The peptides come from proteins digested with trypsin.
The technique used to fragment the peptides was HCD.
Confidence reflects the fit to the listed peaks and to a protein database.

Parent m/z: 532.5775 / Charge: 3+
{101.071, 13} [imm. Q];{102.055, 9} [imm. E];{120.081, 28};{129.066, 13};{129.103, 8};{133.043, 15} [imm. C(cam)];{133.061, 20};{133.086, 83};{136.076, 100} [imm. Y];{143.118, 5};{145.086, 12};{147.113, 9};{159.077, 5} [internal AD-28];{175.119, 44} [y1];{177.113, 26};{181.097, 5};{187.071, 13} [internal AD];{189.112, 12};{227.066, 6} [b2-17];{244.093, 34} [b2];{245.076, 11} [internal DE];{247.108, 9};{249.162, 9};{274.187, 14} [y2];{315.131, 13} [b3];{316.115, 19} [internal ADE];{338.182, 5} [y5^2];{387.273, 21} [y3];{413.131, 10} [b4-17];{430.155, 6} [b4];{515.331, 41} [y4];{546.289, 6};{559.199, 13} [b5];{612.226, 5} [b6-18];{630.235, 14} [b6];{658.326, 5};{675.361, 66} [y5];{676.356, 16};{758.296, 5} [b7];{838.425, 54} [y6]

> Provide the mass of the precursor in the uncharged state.
Neutral mass = 3 × (m/z − 1.00728) = 1594.711 Da.

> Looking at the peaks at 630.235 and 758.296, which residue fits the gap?
Taking the difference yields 128.061, in agreement with glutamine (Q), residue mass 128.059.

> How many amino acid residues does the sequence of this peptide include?
13 residues.

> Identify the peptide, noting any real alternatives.
DQADEAQYC(+57.02)QLVR (0.99)